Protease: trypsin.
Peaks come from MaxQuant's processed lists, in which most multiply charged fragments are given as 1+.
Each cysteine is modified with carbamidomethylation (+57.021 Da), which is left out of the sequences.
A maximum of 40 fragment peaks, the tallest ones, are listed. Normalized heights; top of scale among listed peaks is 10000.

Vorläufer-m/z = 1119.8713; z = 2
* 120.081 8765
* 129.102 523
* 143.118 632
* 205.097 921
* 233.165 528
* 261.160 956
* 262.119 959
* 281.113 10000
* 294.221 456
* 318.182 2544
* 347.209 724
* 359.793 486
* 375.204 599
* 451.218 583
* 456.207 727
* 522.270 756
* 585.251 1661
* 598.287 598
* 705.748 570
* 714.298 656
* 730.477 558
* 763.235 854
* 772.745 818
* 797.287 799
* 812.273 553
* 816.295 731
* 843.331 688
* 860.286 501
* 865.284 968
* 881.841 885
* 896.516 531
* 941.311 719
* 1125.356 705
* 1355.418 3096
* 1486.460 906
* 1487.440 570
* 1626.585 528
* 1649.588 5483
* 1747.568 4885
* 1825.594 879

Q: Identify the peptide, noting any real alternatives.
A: KEES[Phospho]EEES[Phospho]DDDMGFGLFD, probability 99%

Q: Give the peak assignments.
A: 120.081 [imm. F], 205.097 [int. GF], 233.165 [int. LF-CO], 261.160 [int. LF], 262.119 [int. GFG], 281.113 [y2], 318.182 [int. FGL], 375.204 [int. GFGL], 451.218 [y4], 456.207 [b4-H3PO4], 585.251 [b5-H3PO4], 598.287 [y5], 714.298 [b6-H3PO4], 812.273 [b6], 843.331 [b7-H3PO4], 941.311 [b7], 1125.356 [b9-H3PO4], 1355.418 [b11-H3PO4], 1486.460 [b12-H3PO4], 1747.568 [b15-H3PO4]

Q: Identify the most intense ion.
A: The identity of the m/z 281.113 peak is y2: the last 2 residues (FD), charge 1+.

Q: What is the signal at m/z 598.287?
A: The peak at m/z 598.287 comes from y5, that is, the last 5 residues (FGLFD), charge 1+.

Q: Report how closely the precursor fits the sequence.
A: Calc. m/z 1119.8709, error +0.3 ppm.

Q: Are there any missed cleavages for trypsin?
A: 1, after K1.